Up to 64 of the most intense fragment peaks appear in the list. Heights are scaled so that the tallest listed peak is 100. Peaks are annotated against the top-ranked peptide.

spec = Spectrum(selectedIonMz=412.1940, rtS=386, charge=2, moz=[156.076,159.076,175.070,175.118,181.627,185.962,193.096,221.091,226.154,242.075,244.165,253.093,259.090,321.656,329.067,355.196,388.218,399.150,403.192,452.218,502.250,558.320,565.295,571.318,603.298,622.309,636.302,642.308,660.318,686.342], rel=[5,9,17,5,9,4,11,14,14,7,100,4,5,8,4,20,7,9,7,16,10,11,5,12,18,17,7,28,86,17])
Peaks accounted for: {"244.165": "y2", "502.250": "y4", "603.298": "y5", "660.318": "y6", "221.091": "b2", "226.154": "y2-H2O", "355.196": "y3-H2O", "642.308": "y6-H2O", "321.656": "y6-H2O++", "193.096": "a2", "403.192": "p-H2O++", "159.076": "int GT", "259.090": "int EE"}
Best match: YGTEEPK
P(correct): 0.99
Mods: none
Precursor error: -3.0 ppm
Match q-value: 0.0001
Protein match: E3 ubiquitin-protein ligase PEP5 (PEP5, P12868)
Residues: 808-814
Order taken from the database: P6-K7

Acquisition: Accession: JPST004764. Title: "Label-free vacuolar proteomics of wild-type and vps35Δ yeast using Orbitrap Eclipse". The sample material stems from Saccharomyces cerevisiae. Recorded for this sample: strain: BY4741; material: isolated vacuoles; genotype: vps35 deletion; time: stationary phase. Digestion protease: trypsin. Acquisition: HCD on Orbitrap Eclipse.